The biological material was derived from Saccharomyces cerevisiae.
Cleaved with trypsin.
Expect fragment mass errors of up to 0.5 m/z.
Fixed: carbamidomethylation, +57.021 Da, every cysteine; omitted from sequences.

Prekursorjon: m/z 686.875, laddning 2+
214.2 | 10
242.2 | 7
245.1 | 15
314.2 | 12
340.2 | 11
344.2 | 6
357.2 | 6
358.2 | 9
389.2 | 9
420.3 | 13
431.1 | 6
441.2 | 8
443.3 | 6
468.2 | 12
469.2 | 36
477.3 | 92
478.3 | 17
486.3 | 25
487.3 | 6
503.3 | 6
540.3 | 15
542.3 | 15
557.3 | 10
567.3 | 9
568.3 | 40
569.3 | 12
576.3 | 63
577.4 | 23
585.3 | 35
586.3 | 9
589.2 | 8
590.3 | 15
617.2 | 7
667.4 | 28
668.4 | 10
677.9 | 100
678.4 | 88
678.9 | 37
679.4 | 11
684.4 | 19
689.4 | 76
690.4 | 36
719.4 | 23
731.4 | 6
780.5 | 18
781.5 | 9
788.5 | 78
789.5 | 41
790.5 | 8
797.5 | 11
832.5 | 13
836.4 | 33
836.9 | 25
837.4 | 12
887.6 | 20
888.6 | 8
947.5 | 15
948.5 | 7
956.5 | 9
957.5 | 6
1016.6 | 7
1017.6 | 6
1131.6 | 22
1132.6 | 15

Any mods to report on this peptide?
No, none.

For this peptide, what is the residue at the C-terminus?
That is arginine (R).

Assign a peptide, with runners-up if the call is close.
QIDEVVLVGGSTR [99%]

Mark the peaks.
214.2 = a2 | 242.2 = b2 | 340.2 = b3-NH3 | 357.2 = b3 | 420.3 = y4 | 468.2 = b4-H2O | 469.2 = b4-NH3 | 477.3 = y5 | 478.3 = y5 iso1 | 486.3 = b4 | 487.3 = b4 iso1 | 557.3 = a5 | 567.3 = b5-H2O | 568.3 = b5-NH3 | 569.3 = b5-NH3 iso1 | 576.3 = y6 | 577.4 = y6 iso1 | 585.3 = b5 | 586.3 = b5 iso1 | 667.4 = b6-NH3 | 668.4 = b6-NH3 iso1 | 677.9 = precursor-H2O++ | 684.4 = b6 | 689.4 = y7 | 690.4 = y7 iso1 | 780.5 = b7-NH3 | 781.5 = b7-NH3 iso1 | 788.5 = y8 | 789.5 = y8 iso1 | 797.5 = b7 | 887.6 = y9 | 888.6 = y9 iso1 | 1016.6 = y10 | 1017.6 = y10 iso1 | 1131.6 = y11 | 1132.6 = y11 iso1